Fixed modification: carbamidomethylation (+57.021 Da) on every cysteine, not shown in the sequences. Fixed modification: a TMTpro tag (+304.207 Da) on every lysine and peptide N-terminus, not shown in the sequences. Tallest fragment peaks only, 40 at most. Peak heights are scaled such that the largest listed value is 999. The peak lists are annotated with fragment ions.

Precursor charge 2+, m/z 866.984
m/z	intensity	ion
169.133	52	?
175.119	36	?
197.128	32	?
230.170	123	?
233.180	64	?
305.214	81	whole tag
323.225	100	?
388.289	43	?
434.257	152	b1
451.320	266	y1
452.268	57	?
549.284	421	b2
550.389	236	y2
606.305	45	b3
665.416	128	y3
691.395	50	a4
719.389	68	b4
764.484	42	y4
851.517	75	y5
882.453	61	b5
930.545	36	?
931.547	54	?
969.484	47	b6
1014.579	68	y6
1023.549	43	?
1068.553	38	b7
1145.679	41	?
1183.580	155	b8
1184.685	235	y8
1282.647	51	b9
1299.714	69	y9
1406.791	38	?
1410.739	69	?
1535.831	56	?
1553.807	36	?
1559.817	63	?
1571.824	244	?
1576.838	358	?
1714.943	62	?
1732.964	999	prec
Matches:
#1 EN(deam)GIYSVDVK [99%]
Intensity explained: 67% | Bond coverage: 9 of 9 | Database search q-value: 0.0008 | Protein match: Filamin-A isoform X1 (FLNA, A0A9F2N943) | Observed mass: 1731.953 Da | Stretches of unproven order: none

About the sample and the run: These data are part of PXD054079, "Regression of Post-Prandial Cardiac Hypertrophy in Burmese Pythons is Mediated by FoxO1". Species of origin: Python bivittatus. Experimental condition: material: heart ventricle tissue; mixed: pooled feeding timepoints (TMT multiplex). enzyme=trypsin. Tandem mass spectra were obtained on Q Exactive HF-X. The software merged each recognised isotope cluster into one peak at charge 1.